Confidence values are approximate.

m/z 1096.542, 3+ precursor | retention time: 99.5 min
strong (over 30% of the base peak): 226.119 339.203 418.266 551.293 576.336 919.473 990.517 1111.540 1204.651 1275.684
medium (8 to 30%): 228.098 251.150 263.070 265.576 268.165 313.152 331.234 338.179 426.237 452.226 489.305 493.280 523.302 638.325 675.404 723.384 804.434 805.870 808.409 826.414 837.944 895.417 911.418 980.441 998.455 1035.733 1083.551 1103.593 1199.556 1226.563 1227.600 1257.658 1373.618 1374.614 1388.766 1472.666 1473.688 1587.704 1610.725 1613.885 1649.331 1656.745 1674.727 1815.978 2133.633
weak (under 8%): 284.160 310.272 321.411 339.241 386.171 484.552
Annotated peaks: y(3) +LAK at 331.234, y(4) +S at 418.266, y(5) +A at 489.305, y(6) +S at 576.336, y(7) +V at 675.404, y(9) +DE at 919.473, y(10) +A at 990.517, y(11) +L at 1103.593, y(12) +T at 1204.651, y(13) +A at 1275.684, y(14) +L at 1388.766, y(16) +PQ at 1613.885, b(2) +HL at 251.150, b(3) +S at 338.179, b(4) +N at 452.226, b(5) +V at 551.293, b(6) +S at 638.325, b(8) +ST at 826.414, b(10) +GS[+27.9949] at 998.455, b(11) +I at 1111.540, b(12) +D at 1226.563, b(14) +M[+15.9949]V at 1472.666, b(15) +D at 1587.704, b(16) +S at 1674.727, y(13)-H2O at 1257.658, b(10)-H2O at 980.441, b(16)-CH4SO at 1610.725, a(5) at 523.302, int PQ at 226.119, int DM[+15.9949] at 263.070, int SPQ at 313.152, int PQL at 339.203, int SPQL at 426.237
Candidates, best first:
  HLSNVSSTGS[+27.9949]IDM[+15.9949]VDSPQLATLADEVSASLAK (0.35)
  HLSNVSST[+27.9949]GSIDM[+15.9949]VDSPQLATLADEVSASLAK (0.30)
  HLSNVSS[+27.9949]TGSIDM[+15.9949]VDSPQLATLADEVSASLAK (0.20)
The doubt is over which residue is modified.
From protein: Microtubule-associated protein tau (MAPT, P10636) | Location: 724-755 | Observed mass: 3286.604 Da

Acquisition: The origin of the sample is Homo sapiens. Sample conditions: material: postmortem brain; clinical group: dementia with Lewy bodies; treatment: pull-down with T18 anti-misfolded tau antibody. The sample was digested using trypsin. Which instrument and fragmentation? Q Exactive and HCD.